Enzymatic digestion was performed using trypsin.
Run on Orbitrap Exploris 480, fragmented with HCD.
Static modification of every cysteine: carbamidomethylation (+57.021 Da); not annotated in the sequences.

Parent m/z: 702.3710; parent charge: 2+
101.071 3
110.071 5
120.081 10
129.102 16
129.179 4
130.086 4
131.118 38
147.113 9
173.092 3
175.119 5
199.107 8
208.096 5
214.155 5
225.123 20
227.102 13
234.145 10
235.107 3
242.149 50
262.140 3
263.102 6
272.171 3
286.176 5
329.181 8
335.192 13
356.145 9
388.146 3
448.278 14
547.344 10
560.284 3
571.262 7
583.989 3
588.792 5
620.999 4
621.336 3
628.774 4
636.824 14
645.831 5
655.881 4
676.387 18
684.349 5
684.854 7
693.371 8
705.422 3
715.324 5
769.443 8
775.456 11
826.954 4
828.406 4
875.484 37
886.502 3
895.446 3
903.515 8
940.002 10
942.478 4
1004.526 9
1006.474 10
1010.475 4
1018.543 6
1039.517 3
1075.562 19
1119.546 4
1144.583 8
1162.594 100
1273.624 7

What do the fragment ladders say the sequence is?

The neutral mass is 1402.727 Da for the 2+ precursor at m/z 702.3710.

In the y series, reading runs from the C-terminus and begins at water plus a proton (19.018):
y1 147.113: +128.095 = K
y2 234.145: +87.032 = S
y3 335.192: +101.047 = T
y4 448.278: +113.086 = L/I
y5 547.344: +99.066 = V
y6 676.387: +129.043 = E
y7 775.456: +99.069 = V
y8 903.515: +128.059 = Q
y9 1018.543: +115.028 = D
y10 1075.562: +57.019 = G
y11 1162.594: +87.032 = S
From the last y ion up to MH+: 241.14 = a gap that could be L/I + Q

b ladder, read from the N-terminal end, beginning with a proton (1.007):
b2 242.149: +241.142 = a gap that could be L/I + Q
b3 329.181: +87.032 = S

That gives <241.142>SGDQVEVLTSK; these steps do not settle the rest. L = Leu or Ile.

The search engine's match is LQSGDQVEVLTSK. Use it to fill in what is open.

LQ accounts for the 241.142 gap (calc. 241.143).
Its calculated mass is 1402.730 Da, and the precursor gives 1402.727.

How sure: very high, 99%
Labelled peaks: 147.113 y1 | 234.145 y2 | 335.192 y3 | 448.278 y4 | 547.344 y5 | 676.387 y6 | 775.456 y7 | 903.515 y8 | 1018.543 y9 | 1075.562 y10 | 1162.594 y11 | 645.831 y12(2+) | 242.149 b2 | 329.181 b3 | 129.102 y1-18 | 130.086 y1-17 | 1144.583 y11-18 | 1273.624 y12-17 | 636.824 y12-18(2+) | 225.123 b2-17 | 214.155 a2 | 693.371 precursor-18(2+) | 388.146 QSGD internal | 101.071 Imm-Q